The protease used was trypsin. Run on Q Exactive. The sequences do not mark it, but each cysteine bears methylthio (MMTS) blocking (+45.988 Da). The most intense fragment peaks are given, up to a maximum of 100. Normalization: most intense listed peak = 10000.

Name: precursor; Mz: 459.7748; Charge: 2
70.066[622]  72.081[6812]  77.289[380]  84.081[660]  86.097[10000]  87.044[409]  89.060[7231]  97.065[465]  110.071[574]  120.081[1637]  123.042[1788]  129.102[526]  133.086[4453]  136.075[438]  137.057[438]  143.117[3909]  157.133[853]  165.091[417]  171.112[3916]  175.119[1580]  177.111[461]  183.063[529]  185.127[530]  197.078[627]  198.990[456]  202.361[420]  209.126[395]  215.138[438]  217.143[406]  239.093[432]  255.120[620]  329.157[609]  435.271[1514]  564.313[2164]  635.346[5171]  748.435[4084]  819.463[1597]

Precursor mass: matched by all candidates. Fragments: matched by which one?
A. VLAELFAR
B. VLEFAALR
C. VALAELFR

Candidate C: VALAELFR. Matched b and y fragment ions: 3 for A, 2 for B and 7 for C.

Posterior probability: 99%
Fragment annotation: 86.097 (Imm-L/I), 72.081 (Imm-V), 635.346 (y5), 748.435 (y6), 171.112 (b2), 143.117 (a2), 564.313 (y4), 120.081 (Imm-F), 819.463 (y7), 175.119 (y1), 435.271 (y3), 157.133 (AL-CO internal), 185.127 (AL internal)